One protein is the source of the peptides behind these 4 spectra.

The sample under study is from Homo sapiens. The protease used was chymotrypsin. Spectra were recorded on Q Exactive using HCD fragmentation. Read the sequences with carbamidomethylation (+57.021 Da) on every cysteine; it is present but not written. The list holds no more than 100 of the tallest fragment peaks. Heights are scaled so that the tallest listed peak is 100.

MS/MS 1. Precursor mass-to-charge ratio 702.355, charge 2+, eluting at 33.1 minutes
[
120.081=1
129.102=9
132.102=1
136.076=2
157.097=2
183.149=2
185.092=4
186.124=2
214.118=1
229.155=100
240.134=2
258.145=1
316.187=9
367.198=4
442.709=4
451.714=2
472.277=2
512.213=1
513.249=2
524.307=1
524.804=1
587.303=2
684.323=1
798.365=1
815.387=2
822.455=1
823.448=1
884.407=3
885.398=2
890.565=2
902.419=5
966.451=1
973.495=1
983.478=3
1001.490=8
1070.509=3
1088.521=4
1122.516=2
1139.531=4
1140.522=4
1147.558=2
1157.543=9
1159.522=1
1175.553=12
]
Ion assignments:
132.102,y1
229.155,y2
316.187,y3
258.145,b2
472.277,b4
587.303,b5
815.387,b7
902.419,b8
451.714,b8^2
1001.490,b9
1088.521,b10
1175.553,b11
240.134,b2-H2O
684.323,b6-NH3
798.365,b7-NH3
884.407,b8-H2O
885.398,b8-NH3
442.709,b8-H2O^2
983.478,b9-H2O
1070.509,b10-H2O
1157.543,b11-H2O
973.495,a9
1147.558,a11
157.097,int SP-CO
185.092,int SP
ID: KETIDNNSVSSPL
Est. probability: 99%

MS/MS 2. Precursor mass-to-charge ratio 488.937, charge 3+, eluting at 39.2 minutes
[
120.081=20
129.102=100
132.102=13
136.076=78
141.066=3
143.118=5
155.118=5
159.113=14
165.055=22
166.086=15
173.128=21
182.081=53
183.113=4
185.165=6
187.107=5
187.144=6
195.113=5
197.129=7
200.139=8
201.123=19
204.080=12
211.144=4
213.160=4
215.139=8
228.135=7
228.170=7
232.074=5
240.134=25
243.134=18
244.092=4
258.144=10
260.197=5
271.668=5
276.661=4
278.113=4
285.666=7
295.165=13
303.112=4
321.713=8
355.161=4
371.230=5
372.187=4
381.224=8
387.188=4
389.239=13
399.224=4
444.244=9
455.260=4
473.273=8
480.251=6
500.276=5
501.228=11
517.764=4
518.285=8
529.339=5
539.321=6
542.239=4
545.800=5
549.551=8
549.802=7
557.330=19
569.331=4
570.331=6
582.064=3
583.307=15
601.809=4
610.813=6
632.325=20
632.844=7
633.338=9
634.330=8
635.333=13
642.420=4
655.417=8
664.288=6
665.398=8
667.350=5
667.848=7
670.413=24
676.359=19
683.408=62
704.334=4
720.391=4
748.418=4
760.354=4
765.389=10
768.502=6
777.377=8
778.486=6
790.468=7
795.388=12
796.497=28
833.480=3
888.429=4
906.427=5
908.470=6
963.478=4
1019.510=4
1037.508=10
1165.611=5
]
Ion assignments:
132.102,y1
389.239,y3
518.285,y4
632.325,y5
795.388,y6
908.470,y7
1037.508,y8
1165.611,y9
583.307,y9^2
632.844,y10^2
676.359,y11^2
201.123,b2
557.330,b5
670.413,b6
833.480,b7
667.350,b11^2
243.134,y2-H2O
371.230,y3-H2O
500.276,y4-H2O
777.377,y6-H2O
1019.510,y8-H2O
667.848,y11-NH3^2
183.113,b2-H2O
539.321,b5-H2O
173.128,a2
642.420,a6
372.187,int NEK
387.188,int EKE
444.244,int SVKE
501.228,int NEKE
136.076,imm Y
ID: LSVKEIYNEKEL
Est. probability: 99%

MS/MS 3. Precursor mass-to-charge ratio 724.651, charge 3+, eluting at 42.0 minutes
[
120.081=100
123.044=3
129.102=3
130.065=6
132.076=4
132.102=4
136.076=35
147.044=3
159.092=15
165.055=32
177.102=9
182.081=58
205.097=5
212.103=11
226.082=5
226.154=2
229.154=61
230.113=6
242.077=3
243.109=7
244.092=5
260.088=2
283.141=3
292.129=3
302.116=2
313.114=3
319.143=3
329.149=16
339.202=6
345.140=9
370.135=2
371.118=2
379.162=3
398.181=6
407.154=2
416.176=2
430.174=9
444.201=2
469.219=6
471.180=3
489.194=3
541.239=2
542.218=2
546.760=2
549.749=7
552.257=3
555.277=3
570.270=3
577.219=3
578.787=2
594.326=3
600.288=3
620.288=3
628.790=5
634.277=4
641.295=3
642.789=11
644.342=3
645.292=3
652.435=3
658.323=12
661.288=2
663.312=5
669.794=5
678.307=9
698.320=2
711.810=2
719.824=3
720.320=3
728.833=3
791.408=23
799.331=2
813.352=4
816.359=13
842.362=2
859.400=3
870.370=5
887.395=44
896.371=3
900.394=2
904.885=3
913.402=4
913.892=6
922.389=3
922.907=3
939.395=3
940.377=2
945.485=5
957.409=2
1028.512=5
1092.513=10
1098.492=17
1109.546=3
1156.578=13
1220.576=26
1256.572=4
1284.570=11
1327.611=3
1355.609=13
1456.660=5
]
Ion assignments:
182.081,y1
329.149,y2
243.109,b2
600.288,b5
816.359,b7
887.395,b8
444.201,b8^2
1098.492,b10
549.749,b10^2
1284.570,b11
642.789,b11^2
1355.609,b12
678.307,b12^2
1456.660,b13
728.833,b13^2
226.082,b2-NH3
799.331,b7-NH3
870.370,b8-NH3
541.239,b10-NH3^2
634.277,b11-NH3^2
669.794,b12-NH3^2
719.824,b13-H2O^2
720.320,b13-NH3^2
913.402,b17-H2O^2
913.892,b17-NH3^2
859.400,a8
1256.572,a11
1327.611,a12
177.102,int GF-CO
205.097,int GF
212.103,int PN
230.113,int TQ
242.077,int DSG-H2O
244.092,int QD
260.088,int DSG
283.141,int APN
292.129,int SGF
345.140,int TQD
398.181,int PNW
407.154,int DSGF
416.176,int ATQD
469.219,int APNW
570.270,int PNWAT
120.081,imm F
136.076,imm Y
159.092,imm W
ID: NQNSRSEAPNWATQDSGFY
Est. probability: 99%

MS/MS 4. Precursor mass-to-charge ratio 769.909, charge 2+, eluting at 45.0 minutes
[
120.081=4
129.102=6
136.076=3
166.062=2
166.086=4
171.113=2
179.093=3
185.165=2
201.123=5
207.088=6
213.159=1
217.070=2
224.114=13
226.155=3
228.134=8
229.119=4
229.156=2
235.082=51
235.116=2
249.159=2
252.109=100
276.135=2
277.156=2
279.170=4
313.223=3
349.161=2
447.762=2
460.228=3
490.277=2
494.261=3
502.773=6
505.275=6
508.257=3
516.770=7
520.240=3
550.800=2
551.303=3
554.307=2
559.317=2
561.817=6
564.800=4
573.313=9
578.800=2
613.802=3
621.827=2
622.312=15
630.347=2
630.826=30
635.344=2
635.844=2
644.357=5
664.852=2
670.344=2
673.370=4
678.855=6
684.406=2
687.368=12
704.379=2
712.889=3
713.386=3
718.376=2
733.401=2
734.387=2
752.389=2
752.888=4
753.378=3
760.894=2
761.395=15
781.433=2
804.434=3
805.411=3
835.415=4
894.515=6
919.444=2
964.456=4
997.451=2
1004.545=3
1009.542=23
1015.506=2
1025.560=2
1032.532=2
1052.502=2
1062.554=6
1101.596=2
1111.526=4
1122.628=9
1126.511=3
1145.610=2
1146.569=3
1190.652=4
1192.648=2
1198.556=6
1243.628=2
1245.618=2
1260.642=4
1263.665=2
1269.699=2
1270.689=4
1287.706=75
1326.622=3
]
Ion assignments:
166.086,y1
279.170,y2
1062.554,y9
1190.652,y10
1287.706,y11
644.357,y11^2
712.889,y12^2
252.109,b2
349.161,b3
805.411,b7
919.444,b8
460.228,b8^2
1032.532,b9
516.770,b9^2
1145.610,b10
573.313,b10^2
1260.642,b11
630.826,b11^2
687.368,b12^2
494.261,y8-H2O^2
1269.699,y11-H2O
1270.689,y11-NH3
635.344,y11-H2O^2
635.844,y11-NH3^2
704.379,y12-NH3^2
235.082,b2-NH3
1015.506,b9-NH3
508.257,b9-NH3^2
564.800,b10-NH3^2
1243.628,b11-NH3
622.312,b11-NH3^2
678.855,b12-NH3^2
224.114,a2
761.395,precursor-NH3^2
201.123,int ID-CO
226.155,int PK
228.134,int NI
229.119,int ID
554.307,int PKGRD
120.081,imm F
713.386,y12^2 13C
ID: NHPKGRDNIIDLF
Est. probability: 99%

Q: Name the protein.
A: Eukaryotic translation initiation factor 3 subunit E (EIF3E, P60228).

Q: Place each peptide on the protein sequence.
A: LSVKEIYNEKEL (26-37), KETIDNNSVSSPL (193-205), NHPKGRDNIIDLF (224-236), NQNSRSEAPNWATQDSGFY (427-445).

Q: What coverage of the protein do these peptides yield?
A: 57 of 445 amino acid residues (13%).